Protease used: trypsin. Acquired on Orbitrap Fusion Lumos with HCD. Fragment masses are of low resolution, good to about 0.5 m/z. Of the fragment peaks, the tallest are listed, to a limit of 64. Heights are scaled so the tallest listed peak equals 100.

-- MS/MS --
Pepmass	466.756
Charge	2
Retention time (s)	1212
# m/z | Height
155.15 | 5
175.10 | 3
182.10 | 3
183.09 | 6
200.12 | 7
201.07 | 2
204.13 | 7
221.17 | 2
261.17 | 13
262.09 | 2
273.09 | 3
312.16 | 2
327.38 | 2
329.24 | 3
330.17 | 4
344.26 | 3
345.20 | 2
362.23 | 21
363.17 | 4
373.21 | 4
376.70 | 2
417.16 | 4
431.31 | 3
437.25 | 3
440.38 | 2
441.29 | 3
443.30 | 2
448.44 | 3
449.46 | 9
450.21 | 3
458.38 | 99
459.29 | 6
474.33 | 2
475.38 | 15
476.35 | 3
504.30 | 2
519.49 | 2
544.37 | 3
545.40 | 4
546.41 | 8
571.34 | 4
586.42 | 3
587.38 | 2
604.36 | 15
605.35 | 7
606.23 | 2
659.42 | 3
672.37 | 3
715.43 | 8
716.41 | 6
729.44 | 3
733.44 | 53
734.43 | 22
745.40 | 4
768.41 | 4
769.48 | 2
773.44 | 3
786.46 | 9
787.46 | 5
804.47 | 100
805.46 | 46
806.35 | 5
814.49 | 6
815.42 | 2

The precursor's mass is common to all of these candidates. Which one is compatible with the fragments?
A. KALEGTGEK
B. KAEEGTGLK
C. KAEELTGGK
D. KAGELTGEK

C
Ion matches (b and y): 6 for A, 8 for B, 15 for C and 5 for D.

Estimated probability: 0.99
Annotated peaks: 183.09 (b2-NH3), 200.12 (b2), 204.13 (y2), 261.17 (y3), 312.16 (b3-NH3), 329.24 (b3), 344.26 (y4-H2O), 362.23 (y4), 363.17 (y4 iso1), 441.29 (b4-NH3), 475.38 (y5), 476.35 (y5 iso1), 571.34 (b5), 586.42 (y6-H2O), 604.36 (y6), 605.35 (y6 iso1), 672.37 (b6), 715.43 (y7-H2O), 729.44 (b7), 733.44 (y7), 734.43 (y7 iso1), 768.41 (b8-H2O), 786.46 (b8), 804.47 (y8), 805.46 (y8 iso1)